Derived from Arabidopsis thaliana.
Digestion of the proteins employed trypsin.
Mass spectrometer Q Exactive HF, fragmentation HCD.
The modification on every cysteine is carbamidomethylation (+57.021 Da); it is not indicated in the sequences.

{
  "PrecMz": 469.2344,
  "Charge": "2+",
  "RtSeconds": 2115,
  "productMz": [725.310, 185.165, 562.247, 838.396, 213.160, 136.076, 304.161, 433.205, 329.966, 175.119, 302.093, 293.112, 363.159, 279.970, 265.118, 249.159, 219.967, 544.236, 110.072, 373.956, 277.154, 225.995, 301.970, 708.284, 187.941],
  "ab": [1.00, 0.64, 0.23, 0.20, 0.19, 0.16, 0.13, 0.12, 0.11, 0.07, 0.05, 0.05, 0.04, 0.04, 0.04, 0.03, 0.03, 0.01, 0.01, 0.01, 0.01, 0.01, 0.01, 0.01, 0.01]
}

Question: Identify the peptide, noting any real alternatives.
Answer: VLYEEER
How sure: confident, 99%
Runners-up: none

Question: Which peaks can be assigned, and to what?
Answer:
136.08 → immonium Y
175.12 → y(1)
185.17 → a(2)
213.16 → b(2)
249.16 → int LY-CO
265.12 → int YE-CO
277.15 → int LY
293.11 → int YE
304.16 → y(2)
363.16 → y(5)²⁺
433.21 → y(3)
544.24 → y(4)-H2O
562.25 → y(4)
708.28 → y(5)-NH3
725.31 → y(5)
838.40 → y(6)

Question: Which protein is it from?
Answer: (thale cress) hypothetical protein (AT9943_LOCUS10325, A0A5S9XAE5), residues 305 to 311 (not unique: other genes encoding it, 9).